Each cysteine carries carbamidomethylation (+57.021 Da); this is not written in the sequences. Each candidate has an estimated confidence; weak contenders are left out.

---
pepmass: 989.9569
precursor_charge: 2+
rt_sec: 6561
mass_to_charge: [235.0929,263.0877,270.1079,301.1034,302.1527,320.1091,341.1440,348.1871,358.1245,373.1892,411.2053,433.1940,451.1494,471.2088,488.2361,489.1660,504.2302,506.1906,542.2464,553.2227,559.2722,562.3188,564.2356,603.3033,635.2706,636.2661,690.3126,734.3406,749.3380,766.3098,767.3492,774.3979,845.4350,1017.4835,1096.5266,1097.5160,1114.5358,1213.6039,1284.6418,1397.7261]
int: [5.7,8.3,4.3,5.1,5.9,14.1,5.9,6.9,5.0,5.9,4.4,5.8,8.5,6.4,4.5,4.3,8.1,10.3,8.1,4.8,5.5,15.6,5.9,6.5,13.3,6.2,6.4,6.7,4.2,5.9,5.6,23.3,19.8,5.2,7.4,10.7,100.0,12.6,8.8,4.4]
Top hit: MMMGMLAVPGDAPDTLNSK [very high, 98%]
Modified residues: none | Elemental formula: C82H139N21O27S4 | Mass error: -2.0 ppm | Cleavages seen: 11 of 18 | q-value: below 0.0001 | Species: Ruegeria pomeroyi | Order taken from the database: M3-G4, G10-D11, P13-D14, T15-L16, N17-K19
Peak assignments:
348.19 → y3+
562.32 → y5+
774.40 → y7+
845.44 → y8+
1017.48 → y10+
1114.54 → y11+
1213.60 → y12+
1284.64 → y13+
1397.73 → y14+
263.09 → b2+
451.15 → b4+
766.31 → b7+
1096.53 → y11-H2O+
1097.52 → y11-NH3+
235.09 → a2+
270.11 → internal PGD
302.15 → internal GML
320.11 → internal MMG
341.14 → internal PGDA
373.19 → internal GMLA
433.19 → internal MGML
553.22 → internal PGDAPD

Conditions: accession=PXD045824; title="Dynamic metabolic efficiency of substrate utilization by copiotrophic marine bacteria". Organisms in this study: Alteromonas macleodii and Ruegeria pomeroyi DSS-3. Sample conditions: strain: DSS-3; material: cells; medium: acetate. Protein cleavage by trypsin. Instrument | Orbitrap Fusion.